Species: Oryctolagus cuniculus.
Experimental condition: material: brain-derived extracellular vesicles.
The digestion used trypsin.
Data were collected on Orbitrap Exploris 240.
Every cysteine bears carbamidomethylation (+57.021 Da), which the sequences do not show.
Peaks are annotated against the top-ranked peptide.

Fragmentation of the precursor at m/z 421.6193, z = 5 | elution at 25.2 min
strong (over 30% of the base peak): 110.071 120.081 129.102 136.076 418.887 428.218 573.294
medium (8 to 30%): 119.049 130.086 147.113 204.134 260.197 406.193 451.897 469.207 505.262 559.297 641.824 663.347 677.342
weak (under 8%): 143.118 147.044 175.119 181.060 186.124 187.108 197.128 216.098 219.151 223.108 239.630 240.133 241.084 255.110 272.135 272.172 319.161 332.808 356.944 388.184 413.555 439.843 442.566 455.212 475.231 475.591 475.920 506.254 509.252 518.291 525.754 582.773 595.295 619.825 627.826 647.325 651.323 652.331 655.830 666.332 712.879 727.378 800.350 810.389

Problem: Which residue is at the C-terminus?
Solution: Lysine, K.

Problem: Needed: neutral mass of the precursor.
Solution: 2103.060 Da, obtained as 5 × (m/z − 1.00728).

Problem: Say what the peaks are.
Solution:
y(1) +K	147.113
y(2) +G	204.134
y(3) +D	319.161
y(4) +S	406.193
y(5) +V	505.262
y(6) +F	652.331
b(2) +DR	272.135
b(8)^2+	475.231
b(10)^2+ +PV	573.294
b(11)^2+ +H	641.824
b(11)^3+	428.218
b(12)^2+ +A	677.342
b(12)^3+	451.897
y(1)-18	129.102
y(1)-17	130.086
y(2)-18	186.124
y(2)-17	187.108
y(4)-18	388.184
b(2)-17	255.110
int(PV)	197.128
H immonium	110.071
F immonium	120.081

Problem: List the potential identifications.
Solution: DRPHEGTRPVHAVFVSDGK
How sure: 99%

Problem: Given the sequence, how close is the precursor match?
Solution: -0.4 ppm, based on a calculated m/z of 421.6195.

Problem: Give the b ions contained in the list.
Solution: b2, b8, b10, b11 and b12.

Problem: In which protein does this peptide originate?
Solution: Coronin (CORO1A, G1TF67), residues 199 to 217.